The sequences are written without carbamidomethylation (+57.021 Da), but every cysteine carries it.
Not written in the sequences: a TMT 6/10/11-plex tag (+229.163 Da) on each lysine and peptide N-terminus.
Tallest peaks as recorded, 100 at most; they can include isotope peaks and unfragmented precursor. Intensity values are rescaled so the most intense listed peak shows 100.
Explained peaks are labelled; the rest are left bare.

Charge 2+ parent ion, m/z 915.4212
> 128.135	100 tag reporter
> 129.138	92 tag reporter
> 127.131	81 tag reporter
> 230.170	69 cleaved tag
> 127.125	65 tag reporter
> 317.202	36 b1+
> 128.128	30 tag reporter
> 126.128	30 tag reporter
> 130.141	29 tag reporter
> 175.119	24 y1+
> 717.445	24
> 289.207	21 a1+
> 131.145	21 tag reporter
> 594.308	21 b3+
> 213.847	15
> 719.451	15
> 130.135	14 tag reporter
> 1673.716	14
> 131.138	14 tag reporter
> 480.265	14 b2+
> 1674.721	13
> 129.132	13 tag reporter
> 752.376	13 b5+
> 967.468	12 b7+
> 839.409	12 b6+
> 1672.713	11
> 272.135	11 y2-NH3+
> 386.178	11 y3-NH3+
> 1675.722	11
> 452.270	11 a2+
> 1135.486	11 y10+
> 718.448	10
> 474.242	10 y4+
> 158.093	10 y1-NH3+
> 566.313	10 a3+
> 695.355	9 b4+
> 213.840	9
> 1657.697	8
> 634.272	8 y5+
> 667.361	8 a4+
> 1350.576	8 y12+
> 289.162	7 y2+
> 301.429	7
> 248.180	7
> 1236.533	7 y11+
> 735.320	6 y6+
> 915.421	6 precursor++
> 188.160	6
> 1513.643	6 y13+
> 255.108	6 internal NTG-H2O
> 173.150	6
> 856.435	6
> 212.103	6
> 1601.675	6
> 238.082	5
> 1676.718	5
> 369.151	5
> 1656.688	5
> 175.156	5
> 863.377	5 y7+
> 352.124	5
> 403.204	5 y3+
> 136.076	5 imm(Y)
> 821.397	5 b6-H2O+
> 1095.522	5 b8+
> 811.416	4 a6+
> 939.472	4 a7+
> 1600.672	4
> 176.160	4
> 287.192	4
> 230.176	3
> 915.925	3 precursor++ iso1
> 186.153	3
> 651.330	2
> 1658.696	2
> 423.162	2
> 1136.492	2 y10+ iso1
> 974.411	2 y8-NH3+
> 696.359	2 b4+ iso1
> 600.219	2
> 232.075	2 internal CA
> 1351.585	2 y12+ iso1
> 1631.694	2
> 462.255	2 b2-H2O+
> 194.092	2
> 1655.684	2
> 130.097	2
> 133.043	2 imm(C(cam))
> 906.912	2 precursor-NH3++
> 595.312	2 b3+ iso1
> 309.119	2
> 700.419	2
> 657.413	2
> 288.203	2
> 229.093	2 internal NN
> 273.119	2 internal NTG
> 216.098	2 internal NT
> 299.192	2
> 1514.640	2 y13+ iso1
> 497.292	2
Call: SYNTGSQQTCANNR
Probability correct: 99%
Formula: C69[13C]4H117N24[15N]O28S | Monoisotopic mass: 1828.8325 Da | Error: -2.5 ppm | Share of listed intensity explained: 79% | Backbone bonds with an ion: 13 of 13 | Protein: Nidogen-1 (Nid1, P10493) | Location: 379-392 | Precursor neutral mass: 1828.828 Da | Cleavage: one end was not made by the enzyme | Order taken from the database: none

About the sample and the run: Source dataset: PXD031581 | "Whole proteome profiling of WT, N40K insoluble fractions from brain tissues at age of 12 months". Sample species: Mus musculus. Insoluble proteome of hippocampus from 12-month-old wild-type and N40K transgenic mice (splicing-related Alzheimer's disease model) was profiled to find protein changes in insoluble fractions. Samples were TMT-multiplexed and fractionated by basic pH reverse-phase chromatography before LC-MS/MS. Conditions of this sample: run type: fraction series; material: hippocampus; time: 12 months of age; extract: RIPA-insoluble fraction (8 M urea, 2% SDS); tmt mix: wild type and N40K transgenic; fraction: 28. Digested with trypsin. Run on Q Exactive HF, fragmented with HCD.